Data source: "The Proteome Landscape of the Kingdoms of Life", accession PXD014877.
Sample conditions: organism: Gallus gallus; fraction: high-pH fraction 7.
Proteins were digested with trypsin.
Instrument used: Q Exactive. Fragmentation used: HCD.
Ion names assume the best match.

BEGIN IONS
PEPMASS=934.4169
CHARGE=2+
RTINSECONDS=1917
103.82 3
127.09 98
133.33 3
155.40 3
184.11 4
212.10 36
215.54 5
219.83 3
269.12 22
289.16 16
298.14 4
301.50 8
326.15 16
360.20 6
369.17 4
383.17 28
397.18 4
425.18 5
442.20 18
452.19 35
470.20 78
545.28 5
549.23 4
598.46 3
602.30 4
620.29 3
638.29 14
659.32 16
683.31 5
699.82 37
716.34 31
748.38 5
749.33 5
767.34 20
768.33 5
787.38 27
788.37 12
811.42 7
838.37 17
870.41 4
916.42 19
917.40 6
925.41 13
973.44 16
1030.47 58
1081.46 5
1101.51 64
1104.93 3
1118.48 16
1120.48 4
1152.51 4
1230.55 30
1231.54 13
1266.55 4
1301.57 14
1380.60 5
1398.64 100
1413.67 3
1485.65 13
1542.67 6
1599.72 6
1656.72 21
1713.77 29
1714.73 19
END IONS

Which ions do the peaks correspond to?
y3 at 289.16, y4 at 360.20, y7 at 545.28, y8 at 602.30, y9 at 659.32, y10 at 716.34, y11 at 787.38, y12 at 916.42, y13 at 973.44, y14 at 1030.47, y15 at 1101.51, y16 at 1230.55, y17 at 1301.57, y18 at 1398.64, y18++ at 699.82, y19 at 1485.65, y20 at 1542.67, y21 at 1599.72, y22 at 1656.72, y23 at 1713.77, b2 at 212.10, b3 at 269.12, b4 at 326.15, b5 at 383.17, b6 at 470.20, b8 at 638.29, b9 at 767.34, b10 at 838.37, b13 at 1081.46, b16 at 1266.55, b6-H2O at 452.19, b7-H2O at 549.23, b8-H2O at 620.29, b9-H2O at 749.33, a1 at 127.09, a2 at 184.11, a6 at 442.20, prec-H2O++ at 925.41, int PAE at 298.14, int PAEA at 369.17

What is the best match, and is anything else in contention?
[+57.0215]-PGGGGSPAEAGGEAGGGGGAAGGR, 0.85

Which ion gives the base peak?
m/z: 1398.64 | Ion: y18 | Description: the last 18 residues (PAEAGGEAGGGGGAAGGR), charge 1+